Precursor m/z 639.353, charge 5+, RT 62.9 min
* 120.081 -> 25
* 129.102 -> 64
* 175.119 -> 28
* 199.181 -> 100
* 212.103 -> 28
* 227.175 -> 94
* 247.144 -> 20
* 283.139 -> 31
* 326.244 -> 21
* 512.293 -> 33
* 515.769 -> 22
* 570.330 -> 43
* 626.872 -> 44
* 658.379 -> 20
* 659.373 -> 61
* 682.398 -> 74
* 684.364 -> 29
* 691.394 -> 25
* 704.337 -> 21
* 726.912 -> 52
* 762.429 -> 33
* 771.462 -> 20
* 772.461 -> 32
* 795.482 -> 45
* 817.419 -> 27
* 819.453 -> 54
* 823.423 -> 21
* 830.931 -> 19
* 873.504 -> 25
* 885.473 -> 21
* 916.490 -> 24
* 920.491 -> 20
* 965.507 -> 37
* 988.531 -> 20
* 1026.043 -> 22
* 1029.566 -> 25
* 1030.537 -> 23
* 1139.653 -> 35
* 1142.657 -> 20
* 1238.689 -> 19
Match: LLVFANKQDLPNAMNAAEITDKLGLHSLR, confident
Mods: none
Molecular formula: C141H234N40O42S
Calculated mass: 3191.7125 Da
Explained intensity: 65%
Neutral mass: 3191.729 Da
Identified fragments: 175.119 [y1] | 512.293 [y4] | 682.398 [y6] | 795.482 [y7] | 1139.653 [y10] | 570.330 [y10 2+] | 626.872 [y11 2+] | 691.394 [y12 2+] | 726.912 [y13 2+] | 762.429 [y14 2+] | 819.453 [y15 2+] | 920.491 [y17 2+] | 1026.043 [y19 2+] | 684.364 [y19 3+] | 227.175 [b2] | 326.244 [b3] | 1029.566 [b9] | 1142.657 [b10] | 199.181 [a2] | 212.103 [int. PN] | 247.144 [int. VF] | 283.139 [int. PNA] | 120.081 [imm F]

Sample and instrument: Sampled organism(s): Homo sapiens. The sample: clinical group: histologically normal; time: adult; material: natural killer cells; extract: basic reversed-phase peptide fractionation; method: basic reversed-phase fractionation, LTQ Orbitrap Elite; fraction: 04. Precursor fragmentation: HCD.